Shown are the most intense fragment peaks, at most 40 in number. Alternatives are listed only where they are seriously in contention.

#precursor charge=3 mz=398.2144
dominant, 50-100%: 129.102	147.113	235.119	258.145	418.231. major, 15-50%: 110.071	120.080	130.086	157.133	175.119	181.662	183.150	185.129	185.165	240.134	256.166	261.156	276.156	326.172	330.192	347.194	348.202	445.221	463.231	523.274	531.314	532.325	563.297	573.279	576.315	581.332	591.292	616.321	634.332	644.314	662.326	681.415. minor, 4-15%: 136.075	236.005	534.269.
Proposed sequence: HPIDAGALAAEK
Estimated probability: 0.99
Next best: nothing close
PTMs: none; Molecular formula: C52H85N15O17; Calculated mass: 1191.6248 Da; Share of listed intensity explained: 75%; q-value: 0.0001; From protein: Probable serine protease HtrA1 (htrA1, O06291); Location: 113-124; Organism: Mycobacterium tuberculosis; Precursor neutral mass: 1191.621 Da
Annotated peaks: 110.071 Imm-H, 129.102 y1-H2O, 130.086 y1-NH3, 147.113 y1, 157.133 int(AL-CO), 185.129 int(AL), 235.119 b2, 256.166 int(ALA), 258.145 y2-H2O, 276.156 y2, 326.172 int(PID), 330.192 y7 2+, 347.194 y3, 348.202 b3, 418.231 y4, 445.221 b4-H2O, 463.231 b4, 531.314 y5, 534.269 b5, 563.297 a6, 573.279 b6-H2O, 591.292 b6, 634.332 a7, 644.314 b7-H2O, 662.326 b7

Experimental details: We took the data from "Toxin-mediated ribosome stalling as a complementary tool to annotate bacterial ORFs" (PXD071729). The sample analysed here came from Mycobacterium tuberculosis H37Rv. Enzymatic digestion was performed using trypsin. Acquisition was done on Orbitrap Eclipse.